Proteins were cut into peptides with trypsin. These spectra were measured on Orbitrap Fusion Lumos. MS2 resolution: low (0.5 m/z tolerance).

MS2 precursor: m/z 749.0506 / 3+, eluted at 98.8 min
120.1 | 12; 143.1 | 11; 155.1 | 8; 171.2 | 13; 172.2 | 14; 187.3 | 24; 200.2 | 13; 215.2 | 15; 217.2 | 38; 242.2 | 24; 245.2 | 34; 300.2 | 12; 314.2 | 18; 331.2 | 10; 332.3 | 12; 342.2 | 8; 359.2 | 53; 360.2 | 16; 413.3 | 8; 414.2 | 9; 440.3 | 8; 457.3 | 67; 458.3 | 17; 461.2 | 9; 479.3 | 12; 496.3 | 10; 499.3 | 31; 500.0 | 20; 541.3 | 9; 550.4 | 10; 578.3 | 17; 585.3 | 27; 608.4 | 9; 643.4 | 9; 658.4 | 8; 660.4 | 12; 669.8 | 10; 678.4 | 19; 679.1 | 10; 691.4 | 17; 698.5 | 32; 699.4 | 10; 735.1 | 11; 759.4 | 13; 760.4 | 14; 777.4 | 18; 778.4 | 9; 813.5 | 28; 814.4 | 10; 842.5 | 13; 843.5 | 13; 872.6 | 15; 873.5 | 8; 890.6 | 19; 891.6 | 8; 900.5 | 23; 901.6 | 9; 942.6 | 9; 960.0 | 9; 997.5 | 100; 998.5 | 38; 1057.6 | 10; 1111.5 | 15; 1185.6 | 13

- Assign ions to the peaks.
  y3+ +NAR (360.2), y4+ +P (457.3), y5+ +Q (585.3), y6+ +I (698.5), y7+ +D (813.5), y8+ +S (900.5), y9+ +P (997.5), y9++ (499.3), y10+ +N (1111.5), y13++ +LPF (735.1), b2+ +QA (200.2), b7+ (777.4), b8+ +L (890.6), y3-H2O+ (342.2), y4-NH3+ (440.3), b6-H2O+ (660.4), b7-H2O+ (759.4), b7-NH3+ (760.4), b8-H2O+ (872.6), a2+ (172.2), b6+ or y12++ (678.4), Imm-F (120.1), y4+ M+1 (458.3), y6+ M+1 (699.4), b7+ M+1 (778.4), y7+ M+1 (814.4), b8+ M+1 (891.6), y9+ M+1 (998.5)

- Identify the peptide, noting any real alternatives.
  QAPFSFVLPFNPSDIQPNAR, 0.99